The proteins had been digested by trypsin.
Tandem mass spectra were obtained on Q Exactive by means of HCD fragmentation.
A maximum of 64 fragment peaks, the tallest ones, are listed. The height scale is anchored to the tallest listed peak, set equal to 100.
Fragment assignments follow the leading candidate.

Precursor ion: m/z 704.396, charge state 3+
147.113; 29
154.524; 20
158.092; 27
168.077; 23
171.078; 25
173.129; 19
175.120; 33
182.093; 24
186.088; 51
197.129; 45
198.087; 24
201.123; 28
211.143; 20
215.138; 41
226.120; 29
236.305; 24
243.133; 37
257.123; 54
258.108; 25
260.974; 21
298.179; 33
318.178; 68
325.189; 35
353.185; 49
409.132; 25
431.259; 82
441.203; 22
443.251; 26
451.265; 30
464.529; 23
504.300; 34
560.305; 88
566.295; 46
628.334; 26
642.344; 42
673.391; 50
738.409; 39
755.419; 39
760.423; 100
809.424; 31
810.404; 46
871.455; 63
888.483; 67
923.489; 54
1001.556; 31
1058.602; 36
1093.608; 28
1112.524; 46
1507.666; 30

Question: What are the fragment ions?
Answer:
147.113 → y1 +K
318.178 → y3 +GN
431.259 → y4 +L
560.305 → y5 +E
673.391 → y6 +I
760.423 → y7 +S
888.483 → y8 +Q
1001.556 → y9 +I
186.088 → b2 +QG
257.123 → b3 +A
871.455 → y8-NH3
168.077 → b2-H2O
353.185 → b4-NH3
451.265 → b5-H2O
566.295 → b6-H2O
809.424 → b8-H2O
810.404 → b8-NH3
923.489 → b9-NH3
158.092 → a2
173.129 → SI-CO internal
201.123 → SI internal
215.138 → IE-CO internal
243.133 → IE internal
443.251 → SIEL internal

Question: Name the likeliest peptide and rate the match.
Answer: QGALVDKDLLGIQSIELGNK
Confidence: secure, 99%